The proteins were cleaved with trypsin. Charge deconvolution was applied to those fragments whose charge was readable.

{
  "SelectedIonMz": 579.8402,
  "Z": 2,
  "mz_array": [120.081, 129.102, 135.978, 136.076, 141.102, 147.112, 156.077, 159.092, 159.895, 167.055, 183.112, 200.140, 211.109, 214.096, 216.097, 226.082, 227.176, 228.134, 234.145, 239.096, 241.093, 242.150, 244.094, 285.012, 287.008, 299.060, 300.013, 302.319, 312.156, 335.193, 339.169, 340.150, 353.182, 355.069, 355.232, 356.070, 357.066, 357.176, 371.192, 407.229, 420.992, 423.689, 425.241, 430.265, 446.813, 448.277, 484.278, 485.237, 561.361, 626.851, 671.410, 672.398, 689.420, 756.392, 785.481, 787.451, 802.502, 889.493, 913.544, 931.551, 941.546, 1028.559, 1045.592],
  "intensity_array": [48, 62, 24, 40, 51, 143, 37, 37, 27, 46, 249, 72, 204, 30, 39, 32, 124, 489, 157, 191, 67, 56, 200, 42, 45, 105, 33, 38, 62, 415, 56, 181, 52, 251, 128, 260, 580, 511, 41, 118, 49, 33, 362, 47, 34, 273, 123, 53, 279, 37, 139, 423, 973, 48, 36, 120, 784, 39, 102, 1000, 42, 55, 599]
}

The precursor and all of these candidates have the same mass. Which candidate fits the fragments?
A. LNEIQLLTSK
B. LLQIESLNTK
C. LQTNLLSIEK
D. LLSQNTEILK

It's A: LNEIQLLTSK. Matched b and y ion counts: 11 for A, 4 for B, 3 for C and 3 for D.

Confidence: near certain
Ion assignments:
  147.112 y(1)
  234.145 y(2)
  335.193 y(3)
  448.277 y(4)
  561.361 y(5)
  689.420 y(6)
  802.502 y(7)
  931.551 y(8)
  1045.592 y(9)
  228.134 b(2)
  357.176 b(3)
  129.102 y(1)-H2O
  430.265 y(4)-H2O
  671.410 y(6)-H2O
  672.398 y(6)-NH3
  785.481 y(7)-NH3
  913.544 y(8)-H2O
  1028.559 y(9)-NH3
  211.109 b(2)-NH3
  339.169 b(3)-H2O
  340.150 b(3)-NH3
  200.140 a(2)
  216.097 NE-CO internal
  226.082 NE-H2O internal
  227.176 LL internal
  242.150 IQ internal
  244.094 NE internal
  353.182 EIQ-H2O internal
  355.232 IQL internal
  371.192 EIQ internal
  484.278 EIQL internal
  485.237 NEIQ internal